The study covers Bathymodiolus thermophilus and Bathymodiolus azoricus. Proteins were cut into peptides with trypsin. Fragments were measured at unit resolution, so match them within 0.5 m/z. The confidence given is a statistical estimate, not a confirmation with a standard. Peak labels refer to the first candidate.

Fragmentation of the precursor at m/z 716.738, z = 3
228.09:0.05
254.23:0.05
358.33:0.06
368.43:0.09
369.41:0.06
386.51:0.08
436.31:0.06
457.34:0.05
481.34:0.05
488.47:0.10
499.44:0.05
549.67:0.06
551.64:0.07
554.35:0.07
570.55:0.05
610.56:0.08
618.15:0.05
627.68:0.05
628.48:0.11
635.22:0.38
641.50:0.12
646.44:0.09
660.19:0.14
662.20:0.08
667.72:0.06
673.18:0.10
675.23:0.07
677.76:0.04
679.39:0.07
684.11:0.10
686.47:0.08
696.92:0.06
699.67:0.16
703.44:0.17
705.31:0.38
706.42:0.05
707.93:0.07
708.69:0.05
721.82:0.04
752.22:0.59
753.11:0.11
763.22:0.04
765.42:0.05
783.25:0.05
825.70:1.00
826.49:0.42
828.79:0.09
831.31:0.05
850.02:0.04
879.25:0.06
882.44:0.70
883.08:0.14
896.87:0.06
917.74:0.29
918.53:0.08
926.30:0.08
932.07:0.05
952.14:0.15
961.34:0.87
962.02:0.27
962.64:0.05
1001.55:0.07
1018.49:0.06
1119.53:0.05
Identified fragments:
228.09: b2
481.34: b5-18
499.44: b5
554.35: y11^2+
628.48: b6-18
646.44: b6
703.44: y14^2+
752.22: y15^2+
765.42: y7-18
825.70: y16^2+
882.44: y17^2+
917.74: y18^2+
952.14: y19-18^2+
961.34: y19^2+
1001.55: b20^2+
Peptide: LNSAIFPGIQGGPLMHIIAAK
Match confidence: 0.99
Modifications: none | Molecular formula: C99H162N26O25S | Monoisotopic mass: 2147.1925 Da | Explained intensity: 48% | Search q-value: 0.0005 | Order not shown by the fragments: L1-N2, G8-Q10, G11-A20